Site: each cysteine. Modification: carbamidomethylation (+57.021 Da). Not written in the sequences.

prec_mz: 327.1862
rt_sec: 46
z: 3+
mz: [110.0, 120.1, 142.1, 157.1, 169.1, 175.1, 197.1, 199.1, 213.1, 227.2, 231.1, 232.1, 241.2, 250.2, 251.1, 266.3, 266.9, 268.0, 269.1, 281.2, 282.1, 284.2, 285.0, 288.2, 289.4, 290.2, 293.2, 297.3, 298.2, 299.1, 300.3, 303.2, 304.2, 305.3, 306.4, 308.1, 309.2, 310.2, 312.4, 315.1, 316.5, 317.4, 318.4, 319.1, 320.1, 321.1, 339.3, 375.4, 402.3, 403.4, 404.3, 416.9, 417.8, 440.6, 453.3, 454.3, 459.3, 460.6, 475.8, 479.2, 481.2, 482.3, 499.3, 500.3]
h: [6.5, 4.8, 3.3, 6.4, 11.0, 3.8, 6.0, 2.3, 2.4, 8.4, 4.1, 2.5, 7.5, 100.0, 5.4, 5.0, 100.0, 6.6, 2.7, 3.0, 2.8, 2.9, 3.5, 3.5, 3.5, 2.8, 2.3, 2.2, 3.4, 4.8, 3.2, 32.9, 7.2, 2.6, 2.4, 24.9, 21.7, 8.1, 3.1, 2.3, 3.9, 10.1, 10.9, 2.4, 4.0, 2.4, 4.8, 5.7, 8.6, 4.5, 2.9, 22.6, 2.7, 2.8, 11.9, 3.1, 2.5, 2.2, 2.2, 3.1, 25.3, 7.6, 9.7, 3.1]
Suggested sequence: [+26.0157]-FGIHPVAGR [favoured]
Measured neutral mass: 978.537 Da
Peak identities: y5^2 (250.2) | y3 (303.2) | b4 (481.2) | y5 (499.3) | y4 (402.3) | b4 isotope (482.3) | H immonium (110.0) | F immonium (120.1) | b2 (231.1) | y1 (175.1) | y5 isotope (500.3)

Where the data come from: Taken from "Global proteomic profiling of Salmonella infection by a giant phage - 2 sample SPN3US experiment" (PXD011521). Enzymatic digestion was performed using trypsin. Acquisition was done on LTQ Orbitrap Velos. The fragment scans are low resolution (about ±0.5 m/z).